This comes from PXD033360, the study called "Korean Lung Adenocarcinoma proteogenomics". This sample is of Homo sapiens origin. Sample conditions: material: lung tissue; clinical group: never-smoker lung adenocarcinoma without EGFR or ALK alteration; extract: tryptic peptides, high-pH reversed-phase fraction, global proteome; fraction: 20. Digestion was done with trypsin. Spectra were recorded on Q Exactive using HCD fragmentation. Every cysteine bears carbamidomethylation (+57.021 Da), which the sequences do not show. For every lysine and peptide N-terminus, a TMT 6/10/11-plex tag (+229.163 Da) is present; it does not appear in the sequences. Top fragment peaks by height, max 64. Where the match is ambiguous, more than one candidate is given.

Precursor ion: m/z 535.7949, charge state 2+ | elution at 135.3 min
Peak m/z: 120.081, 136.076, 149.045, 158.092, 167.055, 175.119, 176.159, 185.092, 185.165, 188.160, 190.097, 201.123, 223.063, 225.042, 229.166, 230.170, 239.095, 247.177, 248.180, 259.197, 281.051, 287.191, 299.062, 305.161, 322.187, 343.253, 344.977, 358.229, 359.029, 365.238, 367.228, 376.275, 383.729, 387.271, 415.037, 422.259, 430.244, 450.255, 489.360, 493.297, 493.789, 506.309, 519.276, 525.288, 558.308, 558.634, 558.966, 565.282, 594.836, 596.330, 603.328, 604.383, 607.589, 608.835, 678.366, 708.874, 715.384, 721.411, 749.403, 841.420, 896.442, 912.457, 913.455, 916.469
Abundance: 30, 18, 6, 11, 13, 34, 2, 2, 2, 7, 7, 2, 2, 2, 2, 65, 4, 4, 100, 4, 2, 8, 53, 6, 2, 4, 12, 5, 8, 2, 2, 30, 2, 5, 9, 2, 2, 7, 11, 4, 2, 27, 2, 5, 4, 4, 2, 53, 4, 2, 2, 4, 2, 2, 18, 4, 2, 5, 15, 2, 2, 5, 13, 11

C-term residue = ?
Residue: arginine (R).

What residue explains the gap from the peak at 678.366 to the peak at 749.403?
Difference 71.037, in line with alanine (A) (residue mass 71.037).

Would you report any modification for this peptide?
Nope.

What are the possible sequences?
1. GYDLAFR: 0.98

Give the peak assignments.
ion	m/z
imm(F)	120.081
imm(Y)	136.076
y1-NH3	158.092
y1	175.119
whole tag	230.170
a1	259.197
b1	287.191
y2-NH3	305.161
y2	322.187
a2	422.259
b2	450.255
y4	506.309
b3	565.282
y5-H2O	603.328
b4	678.366
a5	721.411
b5	749.403

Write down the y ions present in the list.
y1, y2 and y4.

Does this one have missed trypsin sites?
None present.

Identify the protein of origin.
Headcase protein homolog (HECA, Q9UBI9), residues 168 to 174.

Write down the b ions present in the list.
b1, b2, b3, b4 and b5.